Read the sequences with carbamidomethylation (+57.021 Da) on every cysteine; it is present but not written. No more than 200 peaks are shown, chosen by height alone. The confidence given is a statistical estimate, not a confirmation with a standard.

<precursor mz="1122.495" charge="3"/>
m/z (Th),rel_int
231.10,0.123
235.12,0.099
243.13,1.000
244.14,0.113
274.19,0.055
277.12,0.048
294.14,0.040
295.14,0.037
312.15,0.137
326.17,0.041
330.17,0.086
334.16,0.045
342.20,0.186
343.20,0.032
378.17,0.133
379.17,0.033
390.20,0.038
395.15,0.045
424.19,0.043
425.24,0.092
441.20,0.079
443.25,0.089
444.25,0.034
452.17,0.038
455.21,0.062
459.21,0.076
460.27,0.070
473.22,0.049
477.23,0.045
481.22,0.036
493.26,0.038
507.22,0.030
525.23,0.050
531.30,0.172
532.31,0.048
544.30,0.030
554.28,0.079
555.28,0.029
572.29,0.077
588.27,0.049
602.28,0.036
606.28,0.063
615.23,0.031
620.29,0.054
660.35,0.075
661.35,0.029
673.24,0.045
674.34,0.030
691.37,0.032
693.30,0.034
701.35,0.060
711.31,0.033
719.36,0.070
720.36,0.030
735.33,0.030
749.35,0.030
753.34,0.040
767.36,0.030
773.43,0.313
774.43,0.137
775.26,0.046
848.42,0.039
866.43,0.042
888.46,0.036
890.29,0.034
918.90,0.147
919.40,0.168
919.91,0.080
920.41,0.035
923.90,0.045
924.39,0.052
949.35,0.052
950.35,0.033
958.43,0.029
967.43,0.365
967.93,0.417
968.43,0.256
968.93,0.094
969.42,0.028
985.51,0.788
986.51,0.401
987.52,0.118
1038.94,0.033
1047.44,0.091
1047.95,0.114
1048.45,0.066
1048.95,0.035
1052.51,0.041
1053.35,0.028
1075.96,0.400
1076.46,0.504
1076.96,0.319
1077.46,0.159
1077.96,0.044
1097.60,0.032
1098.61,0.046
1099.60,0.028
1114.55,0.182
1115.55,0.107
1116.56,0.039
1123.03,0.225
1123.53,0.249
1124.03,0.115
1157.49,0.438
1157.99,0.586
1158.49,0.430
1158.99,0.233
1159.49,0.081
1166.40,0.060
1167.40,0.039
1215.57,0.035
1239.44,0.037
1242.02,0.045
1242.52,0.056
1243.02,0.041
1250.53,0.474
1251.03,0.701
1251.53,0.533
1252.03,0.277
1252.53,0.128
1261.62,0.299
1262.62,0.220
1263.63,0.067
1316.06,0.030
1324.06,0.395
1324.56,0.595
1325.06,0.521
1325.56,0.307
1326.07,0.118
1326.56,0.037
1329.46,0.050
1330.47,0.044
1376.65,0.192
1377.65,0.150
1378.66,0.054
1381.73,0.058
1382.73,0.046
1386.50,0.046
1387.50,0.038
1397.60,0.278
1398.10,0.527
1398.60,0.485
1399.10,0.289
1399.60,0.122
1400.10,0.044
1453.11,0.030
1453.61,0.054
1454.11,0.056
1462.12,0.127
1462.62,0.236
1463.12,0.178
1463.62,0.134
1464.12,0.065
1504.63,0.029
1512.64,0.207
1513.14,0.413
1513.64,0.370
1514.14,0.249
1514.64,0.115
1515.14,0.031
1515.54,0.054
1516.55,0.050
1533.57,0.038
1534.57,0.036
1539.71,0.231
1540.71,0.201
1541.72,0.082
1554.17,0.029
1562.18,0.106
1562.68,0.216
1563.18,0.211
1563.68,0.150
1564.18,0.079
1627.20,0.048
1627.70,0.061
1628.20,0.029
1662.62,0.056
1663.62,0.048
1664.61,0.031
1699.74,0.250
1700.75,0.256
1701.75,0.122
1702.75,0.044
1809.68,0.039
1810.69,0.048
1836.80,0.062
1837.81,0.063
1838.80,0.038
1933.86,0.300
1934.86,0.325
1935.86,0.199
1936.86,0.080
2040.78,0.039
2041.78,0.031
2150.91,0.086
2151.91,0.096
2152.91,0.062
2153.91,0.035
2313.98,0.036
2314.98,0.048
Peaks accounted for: y2 at 274.19, y3 at 460.27, y4 at 531.30, y5 at 660.35, y6 at 773.43, y7 at 888.46, y8 at 985.51, y8(2+) at 493.26, y9 at 1114.55, y10 at 1261.62, y11 at 1376.65, y12 at 1539.71, y13 at 1699.74, y14 at 1836.80, y14(2+) at 918.90, y15 at 1933.86, y15(2+) at 967.43, y16(2+) at 1047.44, y17 at 2150.91, y17(2+) at 1075.96, y18 at 2313.98, y18(2+) at 1157.49, y19(2+) at 1250.53, y20(2+) at 1324.06, y21(2+) at 1397.60, y22(2+) at 1462.12, y23(2+) at 1512.64, y24(2+) at 1562.18, b2 at 243.13, b3 at 342.20, b4 at 443.25, b5 at 572.29, b6 at 719.36, b7 at 866.43, b8 at 1052.51, b9 at 1215.57, y15-H2O(2+) at 958.43, y16-NH3(2+) at 1038.94, y19-NH3(2+) at 1242.02, y22-H2O(2+) at 1453.11, b4-H2O at 425.24, b5-H2O at 554.28, b6-H2O at 701.35, b7-H2O at 848.42, a5 at 544.30, a6 at 691.37, int TE at 231.10, int PH at 235.12, int EF at 277.12, int FF at 295.14, int EVT-H2O at 312.15, int PDL at 326.17, int EVT at 330.17, int FW at 334.16, int TEF at 378.17, int CPH at 395.15, int EFF at 424.19, int GCPH at 452.17, int EPDL at 455.21, int EVTE at 459.21, int VTEF at 477.23, int FFW at 481.22, int TEFF at 525.23, int PHCYD at 673.24, b2 M+1 at 244.14, b3 M+1 at 343.20, int TEF M+1 at 379.17, b4 M+1 at 444.25, y4 M+1 at 532.31, b5-H2O M+1 at 555.28, y5 M+1 at 661.35, b6 M+1 at 720.36, y6 M+1 at 774.43, y14(2+) M+1 at 919.40, y14(2+) M+2 at 919.91, y14(2+) M+3 at 920.41, y15(2+) M+1 at 967.93, y15(2+) M+2 at 968.43, y15(2+) M+3 at 968.93, y8 M+1 at 986.51, y8 M+2 at 987.52, y16(2+) M+1 at 1047.95, y16(2+) M+2 at 1048.45, y16(2+) M+3 at 1048.95, y17(2+) M+1 at 1076.46, y17(2+) M+2 at 1076.96, y17(2+) M+3 at 1077.46, y9 M+1 at 1115.55, y9 M+2 at 1116.56, y18(2+) M+1 at 1157.99, y18(2+) M+2 at 1158.49, y18(2+) M+3 at 1158.99, y19-NH3(2+) M+1 at 1242.52, y19-NH3(2+) M+2 at 1243.02, y19(2+) M+1 at 1251.03, y19(2+) M+2 at 1251.53, y19(2+) M+3 at 1252.03, y10 M+1 at 1262.62, y10 M+2 at 1263.63, y20(2+) M+1 at 1324.56, y20(2+) M+2 at 1325.06, y20(2+) M+3 at 1325.56, y11 M+1 at 1377.65, y11 M+2 at 1378.66, y21(2+) M+1 at 1398.10, y21(2+) M+2 at 1398.60, y21(2+) M+3 at 1399.10, y22-H2O(2+) M+1 at 1453.61, y22-H2O(2+) M+2 at 1454.11, y22(2+) M+1 at 1462.62, y22(2+) M+2 at 1463.12, y22(2+) M+3 at 1463.62, y23(2+) M+1 at 1513.14, y23(2+) M+2 at 1513.64, y23(2+) M+3 at 1514.14, y12 M+1 at 1540.71, y12 M+2 at 1541.72, y24(2+) M+1 at 1562.68, y24(2+) M+2 at 1563.18, y24(2+) M+3 at 1563.68, y13 M+1 at 1700.75, y13 M+2 at 1701.75, y13 M+3 at 1702.75, y14 M+1 at 1837.81, y14 M+2 at 1838.80, y15 M+1 at 1934.86, y15 M+2 at 1935.86, y15 M+3 at 1936.86, y17 M+1 at 2151.91, y17 M+2 at 2152.91, y17 M+3 at 2153.91, y18 M+1 at 2314.98
Putative peptide: IEVTEFFWYGCPHCYDFEPDLEAWVR (prob. 99%)
Cleavages seen: 23 of 25
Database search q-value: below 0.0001
Protein match: Thiol:disulfide interchange protein (H16_A0161, Q0KFA8)
Protein positions: 47-72
Species: Cupriavidus necator
Order not shown by the fragments: I1-E2, V25-R26

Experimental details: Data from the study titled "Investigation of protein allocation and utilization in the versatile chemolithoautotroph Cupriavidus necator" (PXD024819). Sampled organism(s): Cupriavidus necator H16. Sample conditions: strain: H16 (DSM 428); genome: GCA_000009285.2; material: whole cells; setting: chemostat steady state; medium: minimal medium, ammonium limitation (fructose carbon source); dilution rate: 0.20 per hour. Digestion enzyme: trypsin. Precursors were fragmented using HCD; instrument: Q Exactive HF.